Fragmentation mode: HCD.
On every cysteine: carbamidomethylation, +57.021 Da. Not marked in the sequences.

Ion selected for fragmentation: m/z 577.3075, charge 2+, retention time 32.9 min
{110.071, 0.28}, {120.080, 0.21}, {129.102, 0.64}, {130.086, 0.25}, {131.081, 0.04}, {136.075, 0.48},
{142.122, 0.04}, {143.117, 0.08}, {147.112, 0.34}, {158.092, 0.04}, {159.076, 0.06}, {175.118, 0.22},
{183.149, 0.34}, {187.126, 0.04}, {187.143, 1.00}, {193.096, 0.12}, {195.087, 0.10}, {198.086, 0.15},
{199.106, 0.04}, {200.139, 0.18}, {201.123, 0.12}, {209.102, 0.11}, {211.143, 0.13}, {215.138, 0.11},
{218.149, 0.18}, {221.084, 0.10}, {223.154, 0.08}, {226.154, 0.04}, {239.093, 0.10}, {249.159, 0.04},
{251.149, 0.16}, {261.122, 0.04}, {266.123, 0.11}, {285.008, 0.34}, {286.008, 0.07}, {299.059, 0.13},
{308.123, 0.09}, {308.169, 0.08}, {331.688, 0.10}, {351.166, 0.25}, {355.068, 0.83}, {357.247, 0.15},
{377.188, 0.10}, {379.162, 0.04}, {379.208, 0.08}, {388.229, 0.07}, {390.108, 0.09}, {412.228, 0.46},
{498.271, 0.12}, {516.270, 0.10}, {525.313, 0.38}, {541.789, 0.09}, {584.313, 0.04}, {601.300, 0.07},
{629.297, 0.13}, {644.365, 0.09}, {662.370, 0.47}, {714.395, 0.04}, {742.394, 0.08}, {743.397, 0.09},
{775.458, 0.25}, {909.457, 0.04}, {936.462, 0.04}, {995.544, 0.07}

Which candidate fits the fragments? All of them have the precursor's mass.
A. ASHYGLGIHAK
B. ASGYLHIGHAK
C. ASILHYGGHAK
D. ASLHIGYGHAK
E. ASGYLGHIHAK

B fits best. b and y ions with a match: 9 for A, 16 for B, 9 for C, 9 for D and 12 for E.

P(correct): 0.99
Assignments: 110.071 = immonium H, 129.102 = y1-H2O, 130.086 = y1-NH3, 131.081 = a2, 136.075 = immonium Y, 147.112 = y1, 159.076 = b2, 198.086 = b3-H2O, 200.139 = y2-H2O, 201.123 = y2-NH3, 218.149 = y2, 266.123 = int(GHA), 308.123 = int(SGY), 308.169 = int(HIG), 331.688 = y6^2+, 351.166 = a4, 379.162 = b4, 379.208 = int(IGHA), 388.229 = y7^2+, 412.228 = y4, 498.271 = y9^2+, 525.313 = y5, 541.789 = y10^2+, 629.297 = b6, 662.370 = y6, 714.395 = a7, 742.394 = b7, 775.458 = y7, 936.462 = b9, 995.544 = y9